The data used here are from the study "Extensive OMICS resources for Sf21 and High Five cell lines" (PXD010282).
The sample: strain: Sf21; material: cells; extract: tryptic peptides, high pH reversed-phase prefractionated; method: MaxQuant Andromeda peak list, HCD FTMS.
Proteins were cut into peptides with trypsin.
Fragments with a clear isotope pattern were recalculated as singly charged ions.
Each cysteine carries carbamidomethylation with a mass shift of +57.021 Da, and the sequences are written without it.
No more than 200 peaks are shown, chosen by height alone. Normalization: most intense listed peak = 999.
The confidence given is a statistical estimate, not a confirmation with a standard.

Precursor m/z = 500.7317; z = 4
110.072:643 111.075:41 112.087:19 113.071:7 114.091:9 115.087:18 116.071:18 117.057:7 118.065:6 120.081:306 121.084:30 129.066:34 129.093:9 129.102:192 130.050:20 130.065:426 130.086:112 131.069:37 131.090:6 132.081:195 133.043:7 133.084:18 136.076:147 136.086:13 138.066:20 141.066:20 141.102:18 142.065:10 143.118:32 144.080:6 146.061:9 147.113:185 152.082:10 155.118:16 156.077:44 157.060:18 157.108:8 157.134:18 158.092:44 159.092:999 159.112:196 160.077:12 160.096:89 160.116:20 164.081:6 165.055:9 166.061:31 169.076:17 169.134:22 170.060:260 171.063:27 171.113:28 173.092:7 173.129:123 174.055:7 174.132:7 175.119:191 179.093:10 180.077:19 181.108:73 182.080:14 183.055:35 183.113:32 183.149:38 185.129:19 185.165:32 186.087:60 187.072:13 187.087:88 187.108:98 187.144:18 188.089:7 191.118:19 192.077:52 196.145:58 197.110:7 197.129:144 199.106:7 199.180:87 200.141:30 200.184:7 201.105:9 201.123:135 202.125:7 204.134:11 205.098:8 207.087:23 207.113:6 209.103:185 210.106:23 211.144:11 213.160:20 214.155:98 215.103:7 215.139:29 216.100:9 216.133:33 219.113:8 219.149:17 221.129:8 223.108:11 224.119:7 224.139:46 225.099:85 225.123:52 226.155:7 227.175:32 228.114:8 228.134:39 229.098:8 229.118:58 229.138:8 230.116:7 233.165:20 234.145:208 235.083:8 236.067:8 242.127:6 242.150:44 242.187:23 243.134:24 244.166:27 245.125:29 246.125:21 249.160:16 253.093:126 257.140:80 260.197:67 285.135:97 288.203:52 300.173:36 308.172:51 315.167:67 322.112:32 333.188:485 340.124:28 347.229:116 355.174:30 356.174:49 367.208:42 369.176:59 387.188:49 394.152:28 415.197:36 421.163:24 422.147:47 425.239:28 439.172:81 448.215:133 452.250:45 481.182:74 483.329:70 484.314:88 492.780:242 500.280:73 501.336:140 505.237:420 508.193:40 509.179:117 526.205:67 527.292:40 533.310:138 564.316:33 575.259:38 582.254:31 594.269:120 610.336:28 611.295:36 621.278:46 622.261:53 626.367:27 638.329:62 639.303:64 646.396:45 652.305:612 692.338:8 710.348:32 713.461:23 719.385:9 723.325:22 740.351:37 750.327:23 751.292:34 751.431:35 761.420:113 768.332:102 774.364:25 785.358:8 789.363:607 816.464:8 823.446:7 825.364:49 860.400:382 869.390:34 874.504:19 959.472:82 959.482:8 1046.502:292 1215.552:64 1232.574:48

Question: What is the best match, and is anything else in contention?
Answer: WDHSLEWSVAHFGN(+0.98)ASR (99%)

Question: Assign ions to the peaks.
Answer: 175.119 y1 | 333.188 y3 | 448.215 y4 | 505.237 y5 | 652.305 y6 | 789.363 y7 | 860.400 y8 | 959.472 y9 | 1046.502 y10 | 1232.574 y11 | 439.172 b3 | 526.205 b4 | 768.332 b6 | 157.108 y1-H2O | 158.092 y1-NH3 | 245.125 y2-NH3 | 216.100 y4-NH3++ | 1215.552 y11-NH3 | 421.163 b3-H2O | 508.193 b4-H2O | 621.278 b5-H2O | 750.327 b6-H2O | 825.364 b14-H2O++ | 143.118 int VA-CO | 159.112 int SV-CO | 171.113 int VA | 173.129 int SL-CO | 181.108 int AH-CO | 183.113 int SL-H2O | 187.072 int N(+0.98)A | 187.108 int SV | 201.123 int SL | 205.098 int FG | 207.087 int HS-H2O | 209.103 int AH | 215.139 int LE-CO | 225.099 int HS | 225.123 int LE-H2O | 243.134 int LE | 253.093 int DH | 257.140 int HF-CO | 285.135 int HF | 308.172 int VAH | 322.112 int DHS-H2O | 340.124 int DHS | 356.174 int AHF | 110.072 imm H | 112.087 imm R-NH3 | 120.081 imm F | 159.092 imm W | 111.075 imm H isotope | 121.084 imm F isotope | 160.096 imm W isotope | 160.116 int SV-CO isotope | 174.132 int SL-CO isotope | 202.125 int SL isotope | 210.106 int AH isotope